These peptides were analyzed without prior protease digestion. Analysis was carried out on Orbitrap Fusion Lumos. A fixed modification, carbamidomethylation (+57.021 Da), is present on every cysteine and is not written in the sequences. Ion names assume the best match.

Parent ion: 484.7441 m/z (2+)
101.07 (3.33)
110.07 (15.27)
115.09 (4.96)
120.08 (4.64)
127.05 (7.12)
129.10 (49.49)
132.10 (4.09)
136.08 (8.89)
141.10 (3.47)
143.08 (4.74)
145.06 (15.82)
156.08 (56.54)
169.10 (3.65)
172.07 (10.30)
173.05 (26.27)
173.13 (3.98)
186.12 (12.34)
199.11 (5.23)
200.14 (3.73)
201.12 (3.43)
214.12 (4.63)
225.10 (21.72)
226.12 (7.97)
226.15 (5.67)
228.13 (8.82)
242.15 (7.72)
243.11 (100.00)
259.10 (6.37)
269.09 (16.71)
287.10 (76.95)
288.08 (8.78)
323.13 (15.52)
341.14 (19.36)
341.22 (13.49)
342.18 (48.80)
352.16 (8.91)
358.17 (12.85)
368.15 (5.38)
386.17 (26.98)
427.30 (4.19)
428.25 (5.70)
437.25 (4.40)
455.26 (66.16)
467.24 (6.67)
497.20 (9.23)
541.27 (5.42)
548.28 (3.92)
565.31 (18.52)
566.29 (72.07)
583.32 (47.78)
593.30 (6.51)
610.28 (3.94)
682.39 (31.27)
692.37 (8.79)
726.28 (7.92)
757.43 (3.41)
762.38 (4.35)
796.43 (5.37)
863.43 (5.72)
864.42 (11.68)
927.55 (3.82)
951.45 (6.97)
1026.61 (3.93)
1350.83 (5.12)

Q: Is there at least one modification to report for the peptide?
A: None.

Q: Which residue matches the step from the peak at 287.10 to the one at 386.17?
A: Gap 99.07: valine (V), residue mass 99.07.

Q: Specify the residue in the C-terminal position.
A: H, histidine.

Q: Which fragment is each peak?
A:
101.07 → imm Q
110.07 → imm H
145.06 → a2
156.08 → y1
172.07 → int GN
173.05 → b2
186.12 → int NV-CO
214.12 → int NV
225.10 → y2-H2O
228.13 → y4 2+
242.15 → int QL
243.11 → y2
259.10 → a3
269.09 → b3-H2O
287.10 → b3
341.22 → int VQL
342.18 → y3
358.17 → a4
368.15 → b4-H2O
386.17 → b4
428.25 → int QLVS
437.25 → y4-H2O
455.26 → y4
497.20 → b5-NH3
565.31 → y5-H2O
566.29 → y5-NH3
583.32 → y5
610.28 → b6-NH3
682.39 → y6
796.43 → y7

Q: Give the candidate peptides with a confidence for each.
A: DGNVQLVSH
ID confidence: firm, 99%
Lower-ranked matches: none found

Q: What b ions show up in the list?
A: b2, b3 and b4.

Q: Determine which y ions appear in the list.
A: y1, y2, y3, y4, y5, y6 and y7.

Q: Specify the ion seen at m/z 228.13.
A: m/z 228.13 represents y4 2+, namely the last 4 residues (LVSH), charge 2+.

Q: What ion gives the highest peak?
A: The signal at m/z 243.11 is annotated y2: the last 2 residues (SH), charge 1+.